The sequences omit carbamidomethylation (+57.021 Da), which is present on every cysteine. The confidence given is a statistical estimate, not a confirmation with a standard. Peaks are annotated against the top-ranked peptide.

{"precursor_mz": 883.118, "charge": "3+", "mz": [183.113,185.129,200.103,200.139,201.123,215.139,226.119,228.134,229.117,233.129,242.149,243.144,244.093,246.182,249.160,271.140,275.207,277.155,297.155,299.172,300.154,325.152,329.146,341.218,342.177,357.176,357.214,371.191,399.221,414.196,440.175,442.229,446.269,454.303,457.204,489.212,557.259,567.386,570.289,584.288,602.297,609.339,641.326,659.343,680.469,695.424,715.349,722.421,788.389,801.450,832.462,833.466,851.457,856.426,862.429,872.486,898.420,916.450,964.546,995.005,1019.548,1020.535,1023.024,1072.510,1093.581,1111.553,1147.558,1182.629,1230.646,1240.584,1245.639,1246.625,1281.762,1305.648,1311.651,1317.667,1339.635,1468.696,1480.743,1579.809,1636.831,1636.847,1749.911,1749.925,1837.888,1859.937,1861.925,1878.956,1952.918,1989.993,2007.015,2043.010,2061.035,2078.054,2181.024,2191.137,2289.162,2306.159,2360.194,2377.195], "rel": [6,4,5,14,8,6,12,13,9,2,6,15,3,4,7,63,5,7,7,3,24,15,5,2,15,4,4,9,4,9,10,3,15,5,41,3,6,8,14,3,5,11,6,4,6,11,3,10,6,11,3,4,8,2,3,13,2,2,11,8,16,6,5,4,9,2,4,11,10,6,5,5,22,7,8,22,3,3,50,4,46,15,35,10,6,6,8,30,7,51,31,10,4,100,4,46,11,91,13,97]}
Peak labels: 275.207: y(2) | 446.269: y(4) | 609.339: y(5) | 722.421: y(6) | 851.457: y(7) | 964.546: y(8) | 1093.581: y(9) | 1230.646: y(10) | 1317.667: y(11) | 659.343: y(11)²⁺ | 1480.743: y(12) | 1579.809: y(13) | 1636.831: y(14) | 1749.911: y(15) | 1878.956: y(16) | 2007.015: y(17) | 2078.054: y(18) | 2191.137: y(19) | 2306.159: y(20) | 2377.195: y(21) | 1245.639: y(22)²⁺ | 271.140: b(2) | 342.177: b(3) | 457.204: b(4) | 570.289: b(5) | 641.326: b(6) | 898.420: b(8) | 1861.925: y(16)-NH3 | 1989.993: y(17)-NH3 | 995.005: y(17)-H2O²⁺ | 2061.035: y(18)-NH3 | 2360.194: y(21)-NH3 | 325.152: b(3)-NH3 | 440.175: b(4)-NH3 | 243.144: a(2) | 185.129: internal-IA | 200.103: internal-AQ | 201.123: internal-DL-CO | 229.117: internal-DL | 249.160: internal-LY-CO | 277.155: internal-LY | 300.154: internal-IAD | 329.146: internal-AQE | 371.191: internal-QEI | 399.221: internal-EIGV | 442.229: internal-LAQE
Likeliest peptide: [+43.0058]-NIADLAQEIGVYSHELELYGNKK 80%
Observed mass: 2646.332 Da

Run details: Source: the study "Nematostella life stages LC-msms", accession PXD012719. Material from Nematostella vectensis was analysed. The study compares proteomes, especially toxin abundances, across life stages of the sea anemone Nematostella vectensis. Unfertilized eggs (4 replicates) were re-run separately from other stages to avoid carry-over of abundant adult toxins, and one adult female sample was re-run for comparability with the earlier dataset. Digestion of the proteins employed trypsin. MS used: Q Exactive. The peak lists were processed by MaxQuant, which moves fragments of known charge to their 1+ m/z.